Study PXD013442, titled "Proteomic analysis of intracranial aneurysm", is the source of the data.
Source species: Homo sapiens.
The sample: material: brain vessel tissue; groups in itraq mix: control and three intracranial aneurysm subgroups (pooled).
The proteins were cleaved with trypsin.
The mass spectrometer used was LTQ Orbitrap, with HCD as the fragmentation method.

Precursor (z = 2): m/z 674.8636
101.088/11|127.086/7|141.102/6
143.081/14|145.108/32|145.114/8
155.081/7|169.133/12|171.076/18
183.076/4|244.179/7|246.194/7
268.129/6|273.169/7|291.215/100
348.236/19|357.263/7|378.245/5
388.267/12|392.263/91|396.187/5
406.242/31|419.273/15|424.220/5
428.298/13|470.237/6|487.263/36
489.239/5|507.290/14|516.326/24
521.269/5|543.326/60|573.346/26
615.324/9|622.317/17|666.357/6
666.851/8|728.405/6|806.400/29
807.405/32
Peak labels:
291.215: y1 +K(+144.10)
392.263: y2 +T
507.290: y3 +D
622.317: y4 +D
806.400: y6 +PS
244.179: b1 +(+144.10)-V
357.263: b2 +L
428.298: b3 +A
543.326: b4 +D
666.357: parent-NH3^2+
145.108: cleaved tag
Likeliest peptide: (+144.10)-VLADPSDDTK(+144.10) [0.99]
Chemical formula: C52[13C]6H97N13[15N]2O21; Error: +0.1 ppm; Share of listed intensity explained: 51%; Bond coverage: 8 of 9; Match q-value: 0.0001; Measured neutral mass: 1347.713 Da; Residues the ladder does not order: P5-S6